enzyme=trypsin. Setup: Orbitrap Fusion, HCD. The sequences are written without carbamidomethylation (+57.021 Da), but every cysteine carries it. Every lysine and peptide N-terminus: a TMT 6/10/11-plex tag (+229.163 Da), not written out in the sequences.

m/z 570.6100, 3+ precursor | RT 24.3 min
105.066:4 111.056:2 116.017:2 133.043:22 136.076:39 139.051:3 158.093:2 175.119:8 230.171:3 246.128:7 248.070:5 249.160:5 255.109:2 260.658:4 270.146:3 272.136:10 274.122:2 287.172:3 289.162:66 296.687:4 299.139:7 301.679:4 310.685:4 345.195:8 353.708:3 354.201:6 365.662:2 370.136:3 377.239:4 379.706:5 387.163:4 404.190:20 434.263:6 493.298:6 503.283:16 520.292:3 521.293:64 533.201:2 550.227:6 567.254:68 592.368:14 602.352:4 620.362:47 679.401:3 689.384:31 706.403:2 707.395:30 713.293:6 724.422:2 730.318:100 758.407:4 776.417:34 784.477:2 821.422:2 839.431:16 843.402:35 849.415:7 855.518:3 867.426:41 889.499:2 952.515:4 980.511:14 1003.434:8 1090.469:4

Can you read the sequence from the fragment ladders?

Precursor m/z = 570.6100, charge = 3+, neutral mass = 1708.808 Da.

Here is the y series, read from the C-terminus and starting from water plus a proton (19.018):
y1 175.119: +156.101 = R
y2 289.162: +114.043 = N
y3 404.190: +115.028 = D
y4 567.254: +163.064 = Y
y5 730.318: +163.064 = Y
y6 843.402: +113.084 = L/I
y7 1003.434: +160.032 = C(+57.02)
y8 1090.469: +87.035 = S
Between the last y ion and the whole peptide (MH+): 619.35 = an unassigned stretch

b series, reading in from the N-terminus, initial value a proton (1.007):
b1 377.239: +376.232 = F with the terminal +229.16
b2 434.263: +57.024 = G
b3 521.293: +87.030 = S
b4 620.362: +99.069 = V
b5 707.395: +87.033 = S
b6 867.426: +160.031 = C(+57.02)
b7 980.511: +113.085 = L/I

FGSVSCLYYDNR matches; calculated mass 1708.808 Da. Telling L from I takes more than these masses.

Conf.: 99%
Peak identities:
175.12,y1
289.16,y2
404.19,y3
567.25,y4
730.32,y5
365.66,y5++
843.40,y6
1003.43,y7
1090.47,y8
377.24,b1
434.26,b2
521.29,b3
620.36,b4
707.40,b5
867.43,b6
980.51,b7
158.09,y1-NH3
272.14,y2-NH3
387.16,y3-NH3
550.23,y4-NH3
713.29,y5-NH3
503.28,b3-H2O
602.35,b4-H2O
689.38,b5-H2O
849.42,b6-H2O
493.30,a3
592.37,a4
679.40,a5
839.43,a6
952.52,a7
246.13,internal-CL-CO
248.07,internal-SC
274.12,internal-CL
133.04,immonium C(cam)
136.08,immonium Y
230.17,tag ion